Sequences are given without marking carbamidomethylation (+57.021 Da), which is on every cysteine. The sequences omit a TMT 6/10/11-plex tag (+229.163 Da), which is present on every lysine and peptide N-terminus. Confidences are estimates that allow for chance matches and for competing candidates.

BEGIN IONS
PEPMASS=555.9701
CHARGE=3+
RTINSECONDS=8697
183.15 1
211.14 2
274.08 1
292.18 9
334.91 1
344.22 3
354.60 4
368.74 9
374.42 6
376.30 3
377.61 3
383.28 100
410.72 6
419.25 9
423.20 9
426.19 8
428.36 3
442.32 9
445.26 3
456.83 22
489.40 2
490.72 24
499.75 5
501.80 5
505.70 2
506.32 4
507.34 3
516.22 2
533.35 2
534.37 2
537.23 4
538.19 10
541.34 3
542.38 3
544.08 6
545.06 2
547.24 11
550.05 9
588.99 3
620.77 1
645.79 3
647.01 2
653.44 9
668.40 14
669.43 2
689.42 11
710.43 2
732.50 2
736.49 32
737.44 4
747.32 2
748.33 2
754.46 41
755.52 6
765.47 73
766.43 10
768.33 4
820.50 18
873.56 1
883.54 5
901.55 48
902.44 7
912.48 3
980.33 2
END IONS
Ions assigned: 426.19 y3 +NHR, 668.40 y5 +LE, 765.47 y6 +P, 383.28 y6(2+), 912.48 y7 +F, 456.83 y7(2+), 506.32 b2 +IY, 653.44 b3 +F, 754.46 b4 +T, 901.55 b5 +F, 499.75 b6(2+) +P, 537.23 y4-H2O, 538.19 y4-NH3, 736.49 b4-H2O, 883.54 b5-H2O, 490.72 b6-H2O(2+), 442.32 b5-H2O(2+) or y10(3+), 550.05 parent-H2O(3+), 669.43 y5+i, 755.52 b4+i, 766.43 y6+i, 902.44 b5+i
Proposed peptide: IYFTFPLENHR
Estimated probability: 99%
Molecular formula: C77[13C]4H117N18[15N]O19
Monoisotopic mass: 1664.8878 Da
Bond coverage: 6 of 10
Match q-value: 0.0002
Source protein: GPI inositol-deacylase (PGAP1, Q75T13)
Location: 368-378
Species: Homo sapiens

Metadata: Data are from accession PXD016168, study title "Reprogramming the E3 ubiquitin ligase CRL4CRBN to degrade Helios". Sample origin: Homo sapiens. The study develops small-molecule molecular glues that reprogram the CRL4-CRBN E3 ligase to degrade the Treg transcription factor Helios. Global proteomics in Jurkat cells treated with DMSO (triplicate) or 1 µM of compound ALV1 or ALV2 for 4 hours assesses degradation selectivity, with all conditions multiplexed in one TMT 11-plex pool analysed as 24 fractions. Sample details: run type: fraction series; strain: Jurkat; material: cells; health: T-cell acute lymphoblastic leukemia cell line; time: 4 hours; tmt channels: vehicle (DMSO) x3, ALV1 1 µM, ALV2 1 µM; fraction: 9. Proteins were cut into peptides with trypsin. Acquisition details: instrument Orbitrap Fusion Lumos, fragmentation CID. MS2 resolution: low (0.5 m/z tolerance).